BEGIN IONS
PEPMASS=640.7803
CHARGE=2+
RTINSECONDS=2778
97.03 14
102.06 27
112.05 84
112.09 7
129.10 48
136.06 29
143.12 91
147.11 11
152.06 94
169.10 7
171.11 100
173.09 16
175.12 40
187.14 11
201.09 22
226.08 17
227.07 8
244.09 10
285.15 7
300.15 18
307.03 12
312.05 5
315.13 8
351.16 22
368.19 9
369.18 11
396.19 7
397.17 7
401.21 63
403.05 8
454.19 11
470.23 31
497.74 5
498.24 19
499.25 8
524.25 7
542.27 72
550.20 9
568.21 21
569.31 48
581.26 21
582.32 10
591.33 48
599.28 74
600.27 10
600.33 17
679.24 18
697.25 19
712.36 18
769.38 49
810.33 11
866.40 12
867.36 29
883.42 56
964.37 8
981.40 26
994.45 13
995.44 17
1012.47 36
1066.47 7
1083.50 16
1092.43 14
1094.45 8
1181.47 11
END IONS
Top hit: VAENGLES[Phospho]PER
Estimated confidence: 0.99
Elemental formula: C49H82N15O23P
Monoisotopic mass: 1279.5446 Da
Precursor mass error: +1.2 ppm
Share of listed intensity explained: 56%
Bond coverage: 9 of 10
Observed mass: 1279.546 Da
Ion assignments:
102.06 → imm(E)
112.09 → imm(R-NH3)
143.12 → a2
171.11 → b2
173.09 → internal AE-CO
175.12 → y1
201.09 → internal AE
226.08 → internal EN-H2O
244.09 → internal EN
285.15 → internal NGL
300.15 → b3
315.13 → internal AEN
396.19 → b4-H2O
397.17 → b4-NH3
401.21 → y3
454.19 → b5-NH3
470.23 → y4-H3PO4
550.20 → y4-H2O
568.21 → y4
599.28 → y5-H3PO4
679.24 → y5-H2O
697.25 → y5
712.36 → y6-H3PO4
769.38 → y7-H3PO4
810.33 → y6
867.36 → y7
883.42 → y8-H3PO4
964.37 → y8-NH3
981.40 → y8
1012.47 → y9-H3PO4
1083.50 → y10-H3PO4
1092.43 → y9-H2O
1181.47 → y10

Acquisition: Organisms in this study: Macaca mulatta and Rattus norvegicus. Proteolysis: trypsin. These spectra were measured on Q Exactive.